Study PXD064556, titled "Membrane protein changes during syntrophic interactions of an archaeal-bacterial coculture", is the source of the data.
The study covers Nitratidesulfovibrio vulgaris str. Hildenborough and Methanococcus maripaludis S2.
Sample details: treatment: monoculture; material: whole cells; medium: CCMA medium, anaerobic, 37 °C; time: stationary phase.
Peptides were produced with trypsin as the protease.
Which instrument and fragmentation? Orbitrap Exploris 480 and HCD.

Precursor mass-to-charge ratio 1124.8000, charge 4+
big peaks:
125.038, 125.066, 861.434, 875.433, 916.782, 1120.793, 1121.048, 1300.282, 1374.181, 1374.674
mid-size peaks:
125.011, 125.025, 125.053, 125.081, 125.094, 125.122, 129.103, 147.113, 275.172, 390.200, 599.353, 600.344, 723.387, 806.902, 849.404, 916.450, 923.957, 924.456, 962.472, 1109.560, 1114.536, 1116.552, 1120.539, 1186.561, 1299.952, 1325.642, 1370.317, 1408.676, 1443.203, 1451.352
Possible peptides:
1) IMGHRQPGEDYKTVHPPLEEMDFVEDYARDLVEPLNGAK [60%]
Observed mass: 4495.171 Da
Fragment matches:
- 129.103: y(1)-18
- 147.113: y(1)
- 275.172: y(3)
- 599.353: y(6)
- 723.387: y(13)(2+)
- 806.902: b(14)(2+)
- 875.433: b(15)(2+)
- 916.450: y(24)(3+)
- 916.782: y(24)(3+) M+1
- 923.957: b(16)(2+)
- 924.456: b(16)(2+) M+1
- 1120.539: parent-17(4+)
- 1120.793: parent-17(4+) M+1
- 1121.048: parent-17(4+) M+2
- 1299.952: b(33)(3+)
- 1300.282: b(33)(3+) M+1
- 1325.642: y(23)(2+)
- 1374.181: y(24)(2+)